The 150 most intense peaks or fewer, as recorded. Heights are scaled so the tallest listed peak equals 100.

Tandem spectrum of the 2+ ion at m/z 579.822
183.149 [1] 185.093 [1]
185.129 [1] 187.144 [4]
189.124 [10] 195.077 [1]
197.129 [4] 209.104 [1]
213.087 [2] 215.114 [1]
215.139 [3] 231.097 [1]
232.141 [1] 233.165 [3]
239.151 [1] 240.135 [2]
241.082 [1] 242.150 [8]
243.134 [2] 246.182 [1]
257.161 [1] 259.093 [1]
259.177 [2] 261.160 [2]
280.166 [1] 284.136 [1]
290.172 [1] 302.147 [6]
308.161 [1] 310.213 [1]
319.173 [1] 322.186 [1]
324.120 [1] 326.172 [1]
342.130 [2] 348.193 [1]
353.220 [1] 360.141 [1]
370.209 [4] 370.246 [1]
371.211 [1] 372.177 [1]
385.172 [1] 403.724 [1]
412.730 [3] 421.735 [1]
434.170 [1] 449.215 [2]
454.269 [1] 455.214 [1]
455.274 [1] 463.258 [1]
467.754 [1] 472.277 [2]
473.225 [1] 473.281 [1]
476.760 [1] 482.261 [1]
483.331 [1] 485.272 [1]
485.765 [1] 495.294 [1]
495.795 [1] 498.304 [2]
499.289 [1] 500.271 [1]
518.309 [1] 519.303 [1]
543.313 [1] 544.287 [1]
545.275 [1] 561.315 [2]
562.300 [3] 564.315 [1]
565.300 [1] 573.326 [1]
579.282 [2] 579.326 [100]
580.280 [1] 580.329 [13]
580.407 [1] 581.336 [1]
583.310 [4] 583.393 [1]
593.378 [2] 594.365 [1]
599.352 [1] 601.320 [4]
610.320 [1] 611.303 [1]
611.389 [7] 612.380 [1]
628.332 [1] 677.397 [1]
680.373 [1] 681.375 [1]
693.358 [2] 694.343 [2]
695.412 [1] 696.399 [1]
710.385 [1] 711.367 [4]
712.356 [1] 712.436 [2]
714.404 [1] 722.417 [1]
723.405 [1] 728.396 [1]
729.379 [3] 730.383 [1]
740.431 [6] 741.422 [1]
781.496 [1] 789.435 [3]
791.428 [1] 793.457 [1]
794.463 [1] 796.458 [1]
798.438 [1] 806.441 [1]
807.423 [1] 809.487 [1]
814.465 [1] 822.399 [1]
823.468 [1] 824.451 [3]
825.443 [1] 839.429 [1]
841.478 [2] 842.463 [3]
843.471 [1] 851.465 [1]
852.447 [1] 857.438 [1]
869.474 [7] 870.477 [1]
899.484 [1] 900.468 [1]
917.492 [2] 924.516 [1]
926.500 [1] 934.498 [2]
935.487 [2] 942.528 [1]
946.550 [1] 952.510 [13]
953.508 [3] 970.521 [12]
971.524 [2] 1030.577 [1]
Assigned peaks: 189.124 [y2 +LG]; 290.172 [y3 +T]; 789.435 [y7]; 917.492 [y8 +Q]; 1030.577 [y9 +L]; 242.150 [b3 +GAL]; 370.209 [b4 +Q]; 498.304 [b5 +K]; 611.389 [b6 +I]; 740.431 [b7 +E]; 869.474 [b8 +E]; 970.521 [b9 +T]; 485.765 [b9^2]; 899.484 [y8-H2O]; 900.468 [y8-NH3]; 593.378 [b6-H2O]; 594.365 [b6-NH3]; 722.417 [b7-H2O]; 723.405 [b7-NH3]; 851.465 [b8-H2O]; 852.447 [b8-NH3]; 952.510 [b9-H2O]; 476.760 [b9-H2O^2]; 583.393 [a6]; 712.436 [a7]; 841.478 [a8]; 942.528 [a9]; 342.130 [internal-EET-H2O]; 360.141 [internal-EET]; 370.246 [internal-LQK]; 372.177 [internal-IEE]; 473.225 [internal-IEET]; 483.331 [internal-LQKI]; 499.289 [internal-QKIE]; 500.271 [internal-KIEE]; 371.211 [b4+i]; 870.477 [b8+i]; 953.508 [b9-H2O+i]; 971.524 [b9+i]
Candidates, best first:
1) GALQKIEETLG, probability 99%
Monoisotopic mass: 1157.6292 Da
Explained intensity: 29%
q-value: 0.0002
From protein: Large ribosomal subunit protein uL4 (rplD, Q8KAH3)
Position in protein: 198-208
Protein's organism: Chlorobaculum tepidum
Precursor neutral mass: 1157.629 Da
Residues the ladder does not order: G1-A2, L10-G11

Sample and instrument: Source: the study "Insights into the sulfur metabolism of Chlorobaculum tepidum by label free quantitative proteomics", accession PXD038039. Source species: Chlorobaculum tepidum TLS. Conditions of this sample: material: extracellular sulfur globules; time: 40 hours post incubation. Enzyme: trypsin. MS2 fragmentation method: HCD.